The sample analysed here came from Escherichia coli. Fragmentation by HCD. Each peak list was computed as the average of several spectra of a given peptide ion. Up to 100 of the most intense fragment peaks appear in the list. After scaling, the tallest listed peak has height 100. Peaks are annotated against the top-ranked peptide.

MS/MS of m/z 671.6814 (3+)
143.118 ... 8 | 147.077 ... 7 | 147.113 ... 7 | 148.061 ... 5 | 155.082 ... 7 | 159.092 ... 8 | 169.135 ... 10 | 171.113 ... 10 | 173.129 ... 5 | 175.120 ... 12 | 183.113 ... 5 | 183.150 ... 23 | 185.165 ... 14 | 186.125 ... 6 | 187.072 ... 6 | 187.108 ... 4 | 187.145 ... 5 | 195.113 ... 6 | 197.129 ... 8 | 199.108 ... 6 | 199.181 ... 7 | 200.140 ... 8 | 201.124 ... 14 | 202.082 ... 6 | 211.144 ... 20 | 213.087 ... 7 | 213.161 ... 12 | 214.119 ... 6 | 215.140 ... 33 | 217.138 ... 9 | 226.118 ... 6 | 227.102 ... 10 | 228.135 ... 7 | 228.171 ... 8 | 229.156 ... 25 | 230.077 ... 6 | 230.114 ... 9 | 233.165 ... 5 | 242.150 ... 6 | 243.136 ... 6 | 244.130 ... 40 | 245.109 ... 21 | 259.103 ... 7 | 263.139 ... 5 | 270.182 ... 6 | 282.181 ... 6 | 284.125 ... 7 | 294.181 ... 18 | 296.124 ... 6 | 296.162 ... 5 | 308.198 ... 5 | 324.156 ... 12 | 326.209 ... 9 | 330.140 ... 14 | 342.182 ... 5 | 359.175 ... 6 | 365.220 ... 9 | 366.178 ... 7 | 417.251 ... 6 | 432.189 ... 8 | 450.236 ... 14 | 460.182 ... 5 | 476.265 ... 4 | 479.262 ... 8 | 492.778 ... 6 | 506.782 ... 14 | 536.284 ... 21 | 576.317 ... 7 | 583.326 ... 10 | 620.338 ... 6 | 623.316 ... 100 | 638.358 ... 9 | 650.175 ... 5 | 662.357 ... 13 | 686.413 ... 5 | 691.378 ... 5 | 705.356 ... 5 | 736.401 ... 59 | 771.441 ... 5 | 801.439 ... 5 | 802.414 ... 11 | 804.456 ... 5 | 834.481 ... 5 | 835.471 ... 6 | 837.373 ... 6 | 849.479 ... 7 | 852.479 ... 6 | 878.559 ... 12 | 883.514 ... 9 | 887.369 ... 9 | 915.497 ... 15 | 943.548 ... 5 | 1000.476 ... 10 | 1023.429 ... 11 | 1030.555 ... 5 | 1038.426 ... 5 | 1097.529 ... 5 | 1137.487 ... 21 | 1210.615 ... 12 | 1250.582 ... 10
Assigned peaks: 147.11: y(1), 183.11: y(3)++, 211.14: b(2)-NH3, 228.17: b(2), 259.10: int. SGN, 294.18: y(2), 330.14: int. SGNA, 365.22: y(3), 479.26: y(4), 536.28: y(5), 623.32: y(6), 686.41: b(6)-H2O, 736.40: y(7), 849.48: y(8)
Sequence: VKLFLCC(+57.02)ADNLISGNAFK (prob. 99%)
Mods: carbamidomethylation on C7; Chemical formula: C90H145N23O25S2; Explained intensity: 27%; From protein: Peptidase B (pepB, P37095); Position in protein: 241-258; Protein's organism: Escherichia coli; Stretches of unproven order: V1-K2, L3-N10